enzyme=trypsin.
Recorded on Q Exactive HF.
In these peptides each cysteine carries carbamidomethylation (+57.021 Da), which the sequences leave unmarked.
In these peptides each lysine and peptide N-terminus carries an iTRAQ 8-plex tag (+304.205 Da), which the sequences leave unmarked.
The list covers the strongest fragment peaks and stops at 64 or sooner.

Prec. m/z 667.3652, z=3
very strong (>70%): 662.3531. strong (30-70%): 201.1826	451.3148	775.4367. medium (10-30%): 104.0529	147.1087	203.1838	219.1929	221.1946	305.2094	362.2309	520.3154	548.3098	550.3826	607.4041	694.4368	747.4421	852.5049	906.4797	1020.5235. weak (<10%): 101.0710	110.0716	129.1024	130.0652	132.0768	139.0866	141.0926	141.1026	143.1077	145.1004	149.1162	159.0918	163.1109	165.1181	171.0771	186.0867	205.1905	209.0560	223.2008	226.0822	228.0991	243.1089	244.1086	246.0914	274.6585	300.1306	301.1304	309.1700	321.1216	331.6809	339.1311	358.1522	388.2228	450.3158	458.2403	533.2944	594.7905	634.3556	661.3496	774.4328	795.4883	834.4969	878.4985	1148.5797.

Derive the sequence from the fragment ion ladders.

With m/z 667.3652 and charge 3+, the precursor has a neutral mass of 1999.074 Da.

y ladder, read from the C-terminal end, beginning with water plus a proton (19.018):
y1 451.3148: +432.2970 = K(+304.21)
y2 550.3826: +99.0678 = V
y3 607.4041: +57.0215 = G
y4 694.4368: +87.0327 = S
y5 795.4883: +101.0515 = T
y6 852.5049: +57.0166 = G
Last y -> MH+ (whole peptide): 1147.58 = an unread stretch

b fragments, read from the N-terminus, starting with one proton (1.007):
b1 362.2309: +361.2236 = G with the terminal +304.21
b2 548.3098: +186.0789 = W
b3 662.3531: +114.0433 = N
b4 775.4367: +113.0836 = L/I
b5 906.4797: +131.0430 = M
b6 1020.5235: +114.0438 = N
b7 1148.5797: +128.0562 = Q

The matched peptide is GWNLMNQGTSGVK, calculated mass 1999.077 Da. The ladders do not distinguish L from I.

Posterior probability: 0.99
Peak identities:
imm Q	101.0710
imm M	104.0529
imm W	159.0918
internal QG	186.0867
internal NQ	243.1089
internal MN	246.0914
internal NQG	300.1306
internal WN	301.1304
intact tag	305.2094
b1	362.2309
y1	451.3148
a2	520.3154
b2	548.3098
y2	550.3826
y3	607.4041
a3	634.3556
p-18(3+)	661.3496
b3	662.3531
y4	694.4368
a4	747.4421
b4	775.4367
y5	795.4883
y6-18	834.4969
y6	852.5049
b5	906.4797
b6	1020.5235
b7	1148.5797